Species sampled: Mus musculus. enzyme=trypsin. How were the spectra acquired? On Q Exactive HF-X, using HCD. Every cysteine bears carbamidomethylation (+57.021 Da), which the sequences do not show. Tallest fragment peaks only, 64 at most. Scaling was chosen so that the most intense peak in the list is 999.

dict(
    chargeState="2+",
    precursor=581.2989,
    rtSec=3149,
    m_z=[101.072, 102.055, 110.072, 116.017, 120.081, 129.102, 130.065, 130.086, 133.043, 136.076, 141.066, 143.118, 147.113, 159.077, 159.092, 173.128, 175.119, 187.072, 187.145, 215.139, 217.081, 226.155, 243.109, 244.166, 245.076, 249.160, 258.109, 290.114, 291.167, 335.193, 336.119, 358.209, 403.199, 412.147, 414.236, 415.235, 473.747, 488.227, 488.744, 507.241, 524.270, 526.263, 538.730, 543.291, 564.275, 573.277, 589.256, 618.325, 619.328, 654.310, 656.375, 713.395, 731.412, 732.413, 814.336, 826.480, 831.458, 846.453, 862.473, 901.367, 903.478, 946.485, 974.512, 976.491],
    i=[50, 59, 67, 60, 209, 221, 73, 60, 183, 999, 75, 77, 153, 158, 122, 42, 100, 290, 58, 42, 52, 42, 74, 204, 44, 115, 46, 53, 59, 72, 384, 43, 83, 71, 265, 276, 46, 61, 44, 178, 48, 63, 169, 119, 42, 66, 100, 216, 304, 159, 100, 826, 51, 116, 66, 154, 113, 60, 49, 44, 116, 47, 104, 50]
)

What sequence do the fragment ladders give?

Neutral mass 1160.583 Da (precursor m/z 581.2989, 2+).

The y ladder begins at 19.018 (water plus a proton) and is read from the C-terminus:
y1 147.113: +128.095 = K
y2 244.166: +97.053 = P
y3 358.209: +114.043 = N
y4 415.235: +57.026 = G
y5 543.291: +128.056 = Q
y6 656.375: +113.084 = L/I
y7 713.395: +57.020 = G
y8 826.480: +113.085 = L/I
The gap from the last y ion to the whole peptide (MH+) is 335.11, which corresponds to a gap that this step does not resolve

What the steps support is [335.11]LGLQGNPK; they leave the rest open. Mass does not tell L from I, so L stands for either.

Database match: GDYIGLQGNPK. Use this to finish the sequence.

335.11 Da is GDY, whose residues add up to 335.112.
Total: 1160.583 Da calculated, 1160.583 Da from the precursor.

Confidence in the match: 99%
Peak labels: 101.07 = imm Q, 129.10 = y1-H2O, 130.09 = y1-NH3, 136.08 = imm Y, 147.11 = y1, 226.16 = y2-H2O, 244.17 = y2, 336.12 = b3, 358.21 = y3, 415.24 = y4, 526.26 = y5-NH3, 543.29 = y5, 656.38 = y6, 713.40 = y7, 826.48 = y8
Probably co-isolated: DELHHSGWNTCSSCFGDSTK, charge 4, m/z 581.99; its peaks: 245.08 = b2, 335.19 = y3, 507.24 = y5, 654.31 = y6, 814.34 = y7